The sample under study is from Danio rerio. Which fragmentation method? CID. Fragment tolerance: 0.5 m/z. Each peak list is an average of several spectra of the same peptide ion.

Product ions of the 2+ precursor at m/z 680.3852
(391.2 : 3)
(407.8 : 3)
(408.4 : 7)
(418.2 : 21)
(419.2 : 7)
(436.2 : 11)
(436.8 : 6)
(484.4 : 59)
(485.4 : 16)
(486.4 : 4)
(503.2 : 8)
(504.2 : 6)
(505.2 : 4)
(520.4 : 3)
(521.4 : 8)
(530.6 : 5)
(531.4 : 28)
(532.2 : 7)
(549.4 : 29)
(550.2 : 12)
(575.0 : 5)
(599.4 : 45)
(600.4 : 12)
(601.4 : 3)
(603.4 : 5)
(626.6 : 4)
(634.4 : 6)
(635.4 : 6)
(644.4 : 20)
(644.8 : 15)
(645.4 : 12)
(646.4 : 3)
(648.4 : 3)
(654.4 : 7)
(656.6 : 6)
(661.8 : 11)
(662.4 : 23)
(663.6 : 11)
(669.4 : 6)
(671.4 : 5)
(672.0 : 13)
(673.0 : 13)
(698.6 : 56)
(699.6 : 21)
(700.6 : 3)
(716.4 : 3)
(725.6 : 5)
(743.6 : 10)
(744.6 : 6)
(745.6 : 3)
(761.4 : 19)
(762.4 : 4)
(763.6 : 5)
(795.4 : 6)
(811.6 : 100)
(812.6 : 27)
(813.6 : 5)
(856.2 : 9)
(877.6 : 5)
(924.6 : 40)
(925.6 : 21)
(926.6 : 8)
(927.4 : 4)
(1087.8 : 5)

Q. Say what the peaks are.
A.
y4 484.4
y5 +D 599.4
y6 +V 698.6
y7 +I 811.6
y8 +I 924.6
y9 +Y 1087.8
b5 436.2
b6 +I 549.4
b7 +I 662.4
b8 +V 761.4
b5-H2O 418.2
b6-H2O 531.4
b7-H2O 644.4
a7 634.4
precursor-H2O(2+) 671.4
b5-H2O isotope 419.2
y4 isotope 485.4
y5 isotope 600.4
b7 isotope 663.6
y6 isotope 699.6
b8 isotope 762.4
y7 isotope 812.6
y8 isotope 925.6

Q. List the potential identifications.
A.
  TGGGYIIVDPVLR (99%)

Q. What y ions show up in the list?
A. y4, y5, y6, y7, y8 and y9.

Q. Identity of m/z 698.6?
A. The identity of the m/z 698.6 peak is y6: the last 6 residues (VDPVLR), charge 1+.

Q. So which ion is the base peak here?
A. The peak at m/z 811.6 comes from y7, that is, the last 7 residues (IVDPVLR), charge 1+.